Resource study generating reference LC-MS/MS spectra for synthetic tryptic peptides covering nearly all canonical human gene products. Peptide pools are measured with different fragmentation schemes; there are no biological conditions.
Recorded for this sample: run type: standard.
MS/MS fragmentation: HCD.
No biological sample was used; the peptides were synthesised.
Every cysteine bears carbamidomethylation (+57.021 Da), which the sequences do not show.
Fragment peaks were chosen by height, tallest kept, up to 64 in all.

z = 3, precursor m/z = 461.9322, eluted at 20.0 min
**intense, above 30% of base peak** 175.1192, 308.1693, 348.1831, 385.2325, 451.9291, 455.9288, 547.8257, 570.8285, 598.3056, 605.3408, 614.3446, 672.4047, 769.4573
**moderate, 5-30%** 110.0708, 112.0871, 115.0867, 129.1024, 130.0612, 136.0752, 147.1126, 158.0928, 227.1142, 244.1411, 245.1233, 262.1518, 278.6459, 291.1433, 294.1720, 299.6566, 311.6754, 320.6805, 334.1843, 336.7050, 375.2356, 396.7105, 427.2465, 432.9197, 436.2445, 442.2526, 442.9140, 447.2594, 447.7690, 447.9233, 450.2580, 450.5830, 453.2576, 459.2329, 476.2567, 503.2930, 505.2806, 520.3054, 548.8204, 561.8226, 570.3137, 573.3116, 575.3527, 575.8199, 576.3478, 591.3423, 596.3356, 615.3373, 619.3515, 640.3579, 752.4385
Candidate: SRTNRPPLSLSR
Reliability: near certain, 99%
Modifications: none
Formula: C57H102N22O18
Calculated monoisotopic mass: 1382.7742 Da
Error: +0.4 ppm
Cleavages seen: 10 of 11
Marked peaks: 112.0871 imm(R-NH3); 158.0928 y1-NH3; 175.1192 y1; 227.1142 b2-NH3; 244.1411 b2; 245.1233 y2-NH3; 262.1518 y2; 299.6566 b5-NH3^2; 308.1693 b5^2; 336.7050 y6^2; 348.1831 b6-NH3^2; 375.2356 y3; 385.2325 y7^2; 396.7105 b7-NH3^2; 432.9197 y11^3; 455.9288 precursor-H2O^3; 459.2329 b4; 505.2806 b9^2; 520.3054 y9^2; 561.8226 b10^2; 570.8285 y10^2; 575.3527 y5; 596.3356 b11-H2O^2; 598.3056 b5-NH3; 605.3408 b11^2; 615.3373 b5; 672.4047 y6; 752.4385 y7-NH3; 769.4573 y7